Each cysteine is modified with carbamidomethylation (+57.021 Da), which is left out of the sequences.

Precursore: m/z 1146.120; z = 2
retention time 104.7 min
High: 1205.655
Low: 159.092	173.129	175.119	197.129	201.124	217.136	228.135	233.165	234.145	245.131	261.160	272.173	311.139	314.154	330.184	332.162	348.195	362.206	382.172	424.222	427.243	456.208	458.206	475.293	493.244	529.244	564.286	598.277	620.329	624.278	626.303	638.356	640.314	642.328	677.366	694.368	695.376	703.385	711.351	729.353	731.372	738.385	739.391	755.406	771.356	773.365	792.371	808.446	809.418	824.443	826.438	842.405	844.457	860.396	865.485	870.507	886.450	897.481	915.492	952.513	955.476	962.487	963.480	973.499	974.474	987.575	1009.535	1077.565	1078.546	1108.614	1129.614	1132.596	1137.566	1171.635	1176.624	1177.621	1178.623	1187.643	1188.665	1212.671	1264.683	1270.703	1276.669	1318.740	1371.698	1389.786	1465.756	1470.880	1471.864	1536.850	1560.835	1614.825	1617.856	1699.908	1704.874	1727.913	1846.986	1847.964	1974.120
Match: MLSIFYFAIPVGSGLGYIAGSK
Estimated confidence: 0.99
Modifications: none
Elemental formula: C110H167N23O28S
Calculated mass: 2290.2072 Da
Matched intensity: 58%
Bond coverage: 18 of 21
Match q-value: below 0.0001
Protein match: Protein spinster homolog 1 (SPNS1, Q9H2V7)
Location: 187-208
Ion assignments: [(1205.655, "y13"), (1318.740, "y14"), (1009.535, "y11"), (1389.786, "y15"), (695.376, "y7"), (1536.850, "y16"), (314.154, "b3-H2O"), (1187.643, "y13-H2O"), (261.160, "int IF"), (915.492, "y18-NH3^2+"), (233.165, "int IF-CO"), (952.513, "y10"), (1699.908, "y17"), (475.293, "y5"), (311.139, "int FY"), (201.124, "int LS"), (865.485, "y9"), (529.244, "int FYFA"), (955.476, "b8-H2O"), (362.206, "y4"), (1264.683, "b11-H2O"), (245.131, "b2"), (234.145, "y2"), (973.499, "b8"), (330.184, "int SIF-H2O"), (808.446, "y8"), (427.243, "b4-H2O"), (332.162, "b3"), (348.195, "int SIF"), (1108.614, "y12"), (1846.986, "y18"), (458.206, "int FYF"), (228.135, "int GLG"), (638.356, "y6"), (217.136, "a2"), (197.129, "int PV"), (173.129, "int LS-CO"), (1465.756, "b14-H2O"), (424.222, "int IFY"), (677.366, "y7-H2O")]

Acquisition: The sample was taken from Homo sapiens. Experimental condition: material: anti-Flag immunoprecipitate from whole-cell lysate; extract: Flag affinity pull-down, SDS-PAGE gel bands. The digestion used trypsin. Acquisition details: instrument Q Exactive HF, fragmentation HCD.